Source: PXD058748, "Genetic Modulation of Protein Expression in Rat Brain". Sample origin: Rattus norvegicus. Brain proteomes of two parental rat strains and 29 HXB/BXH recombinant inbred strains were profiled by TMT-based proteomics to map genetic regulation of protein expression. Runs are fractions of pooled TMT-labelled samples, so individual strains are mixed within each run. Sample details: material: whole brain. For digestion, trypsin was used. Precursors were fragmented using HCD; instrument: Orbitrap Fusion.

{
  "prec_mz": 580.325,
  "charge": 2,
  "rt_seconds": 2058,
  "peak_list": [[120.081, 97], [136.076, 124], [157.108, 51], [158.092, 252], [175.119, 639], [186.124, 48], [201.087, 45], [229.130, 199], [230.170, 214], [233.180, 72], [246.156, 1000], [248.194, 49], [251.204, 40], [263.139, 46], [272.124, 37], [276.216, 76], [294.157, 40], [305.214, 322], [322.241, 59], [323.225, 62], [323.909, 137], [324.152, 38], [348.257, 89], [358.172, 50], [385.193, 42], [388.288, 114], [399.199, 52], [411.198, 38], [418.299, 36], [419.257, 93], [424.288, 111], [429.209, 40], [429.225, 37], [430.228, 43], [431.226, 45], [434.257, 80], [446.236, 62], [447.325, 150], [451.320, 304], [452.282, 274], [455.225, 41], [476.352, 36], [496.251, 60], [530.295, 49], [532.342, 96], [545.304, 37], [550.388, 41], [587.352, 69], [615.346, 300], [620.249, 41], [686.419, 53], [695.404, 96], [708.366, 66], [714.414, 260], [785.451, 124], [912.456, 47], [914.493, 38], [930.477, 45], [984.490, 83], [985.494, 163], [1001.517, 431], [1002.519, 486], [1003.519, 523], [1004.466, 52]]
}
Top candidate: (+304.21)-FYVAEAR
Conf.: confident
Modifications: a TMTpro tag on the N-terminus; Formula: C48[13C]7H83N11[15N]2O14; Theoretical neutral mass: 1158.6358 Da; Share of listed intensity explained: 50%; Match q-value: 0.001; Source protein: Diacylglycerol kinase theta (Dgkq, D3ZEY4); Organism: Rattus norvegicus
Explained peaks: y1 at 175.119, y2 at 246.156, y4 at 446.236, y5 at 545.304, y6 at 708.366, b1 at 452.282, b2 at 615.346, b3 at 714.414, b4 at 785.451, b5 at 914.493, y1-H2O at 157.108, y1-NH3 at 158.092, y2-NH3 at 229.130, y3-NH3 at 358.172, y4-NH3 at 429.209, a1 at 424.288, a2 at 587.352, a3 at 686.419, internal-AE at 201.087, internal-YV at 263.139, internal-AEA at 272.124, imm F at 120.081, imm Y at 136.076, tag ion at 305.214